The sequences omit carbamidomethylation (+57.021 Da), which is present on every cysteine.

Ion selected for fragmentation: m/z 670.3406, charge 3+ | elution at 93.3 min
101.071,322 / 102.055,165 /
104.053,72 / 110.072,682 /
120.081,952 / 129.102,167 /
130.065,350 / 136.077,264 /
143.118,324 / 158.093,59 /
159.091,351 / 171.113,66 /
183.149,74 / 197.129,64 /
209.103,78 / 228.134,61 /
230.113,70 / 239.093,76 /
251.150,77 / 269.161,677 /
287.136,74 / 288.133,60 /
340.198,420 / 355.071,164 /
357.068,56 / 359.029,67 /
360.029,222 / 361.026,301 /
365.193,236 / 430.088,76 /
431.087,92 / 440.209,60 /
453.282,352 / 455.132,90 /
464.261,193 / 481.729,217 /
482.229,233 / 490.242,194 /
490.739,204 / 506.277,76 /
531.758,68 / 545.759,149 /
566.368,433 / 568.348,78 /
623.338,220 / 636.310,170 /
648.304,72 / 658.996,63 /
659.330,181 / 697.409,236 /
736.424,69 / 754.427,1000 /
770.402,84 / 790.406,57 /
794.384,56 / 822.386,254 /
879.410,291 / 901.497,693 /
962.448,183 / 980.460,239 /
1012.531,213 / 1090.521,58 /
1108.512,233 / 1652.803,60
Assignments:
y2: 269.161
y3: 340.198
y4: 453.282
y5: 566.368
y6: 697.409
y7: 754.427
y8: 901.497
b2: 228.134
b3: 365.193
b4: 464.261
b6: 636.310
b7: 822.386
b8: 879.410
b8(2+): 440.209
b9: 980.460
b10: 1108.512
y2-H2O: 251.150
y9-NH3: 1012.531
b9-H2O: 962.448
b9-H2O(2+): 481.729
b10-H2O(2+): 545.759
b15-NH3: 1652.803
int(AH): 209.103
int(TQ): 230.113
int(GTQ): 287.136
imm. Q: 101.071
imm. M: 104.053
imm. H: 110.072
imm. F: 120.081
imm. W: 159.091
b9-H2O(2+)+i: 482.229
Suggested sequence: LNHVGDWGTQFGMLIAHL
How sure: very strong
Mass error: +0.5 ppm; Observed mass: 2008.000 Da; Order not fixed by the main ion series: L1-N2, G5-D6, H17-L18

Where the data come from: The sample analysed here came from Homo sapiens. Sample conditions: strain: Jurkat; extract: K-GG peptide immunoprecipitation; method: SILAC triple labelling (light/medium/heavy), basic reversed-phase fractionation; fraction: basic reversed-phase fraction 1. MS2 fragmentation method: HCD.